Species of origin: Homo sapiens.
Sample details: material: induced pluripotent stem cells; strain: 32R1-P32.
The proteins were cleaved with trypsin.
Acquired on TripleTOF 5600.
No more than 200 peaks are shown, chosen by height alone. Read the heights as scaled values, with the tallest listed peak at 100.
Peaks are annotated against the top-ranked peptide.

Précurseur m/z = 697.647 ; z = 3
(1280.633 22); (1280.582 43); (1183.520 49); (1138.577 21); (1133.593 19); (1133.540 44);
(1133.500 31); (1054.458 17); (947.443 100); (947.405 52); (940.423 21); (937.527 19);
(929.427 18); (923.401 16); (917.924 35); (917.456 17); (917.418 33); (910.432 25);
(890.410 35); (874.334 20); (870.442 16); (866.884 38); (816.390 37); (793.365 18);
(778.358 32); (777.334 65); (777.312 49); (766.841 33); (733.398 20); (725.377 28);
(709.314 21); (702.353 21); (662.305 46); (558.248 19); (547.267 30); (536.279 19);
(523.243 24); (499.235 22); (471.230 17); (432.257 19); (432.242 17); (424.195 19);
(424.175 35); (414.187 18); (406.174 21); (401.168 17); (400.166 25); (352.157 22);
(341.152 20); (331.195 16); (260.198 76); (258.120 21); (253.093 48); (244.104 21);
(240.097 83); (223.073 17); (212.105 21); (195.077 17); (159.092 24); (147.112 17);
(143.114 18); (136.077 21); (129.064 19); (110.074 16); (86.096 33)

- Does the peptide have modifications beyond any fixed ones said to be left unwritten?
  Modifications to report: none.

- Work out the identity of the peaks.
  y1 147.112, y2 260.198, y4 432.242, y5 547.267, y6 662.305, y7 777.334, y8 890.410, y9 947.443, y10 1133.500, y11 1280.582, y12++ 709.314, y13++ 766.841, y15++ 866.884, y16++ 917.418, y9-H2O 929.427, y10-H2O++ 558.248, b2-H2O 240.097, b3-H2O 341.152, b8-H2O 940.423, b10-H2O 1183.520, int DH 253.093, int GLDD 401.168, immonium L/I 86.096, immonium H 110.074, immonium W 159.092, y16++ 13C 917.924

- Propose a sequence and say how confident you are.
  EQTTVDHFWGLDDDGDLK
Conf.: high